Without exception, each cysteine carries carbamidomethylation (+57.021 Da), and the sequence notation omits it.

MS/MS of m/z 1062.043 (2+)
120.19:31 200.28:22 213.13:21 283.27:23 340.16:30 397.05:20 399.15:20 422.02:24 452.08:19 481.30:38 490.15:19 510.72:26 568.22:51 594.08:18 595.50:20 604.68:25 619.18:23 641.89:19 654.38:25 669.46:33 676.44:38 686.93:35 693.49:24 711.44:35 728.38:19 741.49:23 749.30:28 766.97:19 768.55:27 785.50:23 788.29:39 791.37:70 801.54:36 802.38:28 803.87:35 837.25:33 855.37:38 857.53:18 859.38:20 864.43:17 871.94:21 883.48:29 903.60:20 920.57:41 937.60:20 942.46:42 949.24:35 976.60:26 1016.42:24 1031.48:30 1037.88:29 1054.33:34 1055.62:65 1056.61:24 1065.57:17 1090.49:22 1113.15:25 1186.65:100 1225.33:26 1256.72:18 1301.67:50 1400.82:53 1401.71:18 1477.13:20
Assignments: 594.08: y10²⁺ | 676.44: y5 | 791.37: y6 | 871.94: y16²⁺ | 920.57: y17²⁺ | 937.60: b10 | 949.24: y18²⁺ | 1186.65: y10 | 1301.67: y11 | 1400.82: y12 | 1401.71: y12+i
Rank 1: ILGPGGVEVDPNAIDWNTQK - 0.99
Formula: C94H147N25O31 | Monoisotopic mass: 2122.0695 Da | Matched intensity: 24% | Backbone bonds with an ion: 8 of 19 | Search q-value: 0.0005 | Precursor neutral mass: 2122.071 Da | Order not fixed by the main ion series: G5-E8, P11-I14, W16-K20

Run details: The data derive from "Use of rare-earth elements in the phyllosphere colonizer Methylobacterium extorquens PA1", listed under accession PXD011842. Sample species: Methylorubrum extorquens PA1. The peptides come from proteins digested with trypsin. Acquired on Orbitrap Fusion with HCD. Fragments were measured at unit resolution, so match them within 0.5 m/z.